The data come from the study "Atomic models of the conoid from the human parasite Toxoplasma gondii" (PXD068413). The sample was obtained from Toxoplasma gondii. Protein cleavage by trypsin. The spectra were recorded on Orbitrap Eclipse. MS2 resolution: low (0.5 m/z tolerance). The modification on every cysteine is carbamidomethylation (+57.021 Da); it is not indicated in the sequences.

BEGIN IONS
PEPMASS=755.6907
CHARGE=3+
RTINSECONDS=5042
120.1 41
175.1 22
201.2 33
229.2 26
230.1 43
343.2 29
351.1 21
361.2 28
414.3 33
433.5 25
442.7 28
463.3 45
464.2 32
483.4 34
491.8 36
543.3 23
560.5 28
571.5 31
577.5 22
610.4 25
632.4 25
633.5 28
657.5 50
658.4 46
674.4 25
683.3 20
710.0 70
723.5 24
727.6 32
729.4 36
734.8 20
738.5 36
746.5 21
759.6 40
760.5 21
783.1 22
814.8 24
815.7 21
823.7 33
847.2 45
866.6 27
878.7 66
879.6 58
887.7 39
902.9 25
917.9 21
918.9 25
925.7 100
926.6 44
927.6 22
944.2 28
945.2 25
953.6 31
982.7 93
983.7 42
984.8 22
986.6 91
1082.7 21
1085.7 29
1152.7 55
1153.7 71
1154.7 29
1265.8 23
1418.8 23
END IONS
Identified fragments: 120.1 -> imm. F, 175.1 -> y1+, 351.1 -> a4+, 361.2 -> b4-H2O+, 543.3 -> y11++, 571.5 -> y5+, 710.0 -> y14++, 729.4 -> y7+, 759.6 -> y15++, 823.7 -> y16++, 887.7 -> y17++, 944.2 -> y18++, 986.6 -> y10+, 1085.7 -> y11+, 1418.8 -> y14+
Likeliest peptide: GSSFLQQVGM(+15.99)EVGSLASSHGDR
P(correct): 99%
Theoretical neutral mass: 2264.0492 Da | Protein: Transporter, major facilitator family protein (TGME49_226020, A0A125YKC2) | Location: 561-582 | Organism: Toxoplasma gondii